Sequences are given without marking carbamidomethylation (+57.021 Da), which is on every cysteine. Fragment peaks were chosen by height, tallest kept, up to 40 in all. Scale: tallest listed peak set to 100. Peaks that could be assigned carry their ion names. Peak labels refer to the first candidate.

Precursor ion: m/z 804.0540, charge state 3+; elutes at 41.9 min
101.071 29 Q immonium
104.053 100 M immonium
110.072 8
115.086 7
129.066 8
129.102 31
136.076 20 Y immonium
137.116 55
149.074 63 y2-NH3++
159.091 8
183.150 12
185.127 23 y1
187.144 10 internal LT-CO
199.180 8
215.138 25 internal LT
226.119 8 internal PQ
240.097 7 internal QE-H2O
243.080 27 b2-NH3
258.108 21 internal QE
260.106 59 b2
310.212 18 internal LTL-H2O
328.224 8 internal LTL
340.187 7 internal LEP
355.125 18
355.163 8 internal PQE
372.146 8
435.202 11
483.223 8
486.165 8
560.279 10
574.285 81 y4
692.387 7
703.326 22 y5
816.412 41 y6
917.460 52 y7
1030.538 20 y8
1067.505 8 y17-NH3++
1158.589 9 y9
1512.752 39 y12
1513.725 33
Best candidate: MQQENMK[Label:13C(6)15N(2)]PQEQLTLEPYER[Label:13C(6)15N(4)]
Assignment confidence: 99%
Formula: C89[13C]12H162N22[15N]6O35S2; Precursor mass error: -0.9 ppm; Intensity explained: 75%; Cleavages seen: 9 of 18; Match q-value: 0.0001; Source protein: rRNA 2'-O-methyltransferase fibrillarin (FBL, P22087); Protein's organism: Homo sapiens; Stretches of unproven order: M1-Q2, Q3-K7, P8-E10, P16-E18

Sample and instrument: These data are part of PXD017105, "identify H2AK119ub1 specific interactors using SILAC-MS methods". organism=Homo sapiens. Conditions of this sample: strain: HEK293T; material: nuclear extract pull-down; extract: mononucleosome pull-down, in-gel digest; bait: H2AK119ub1 mononucleosome and unmodified H2A mononucleosome mixed. Protease: trypsin. These are HCD spectra acquired on Q Exactive.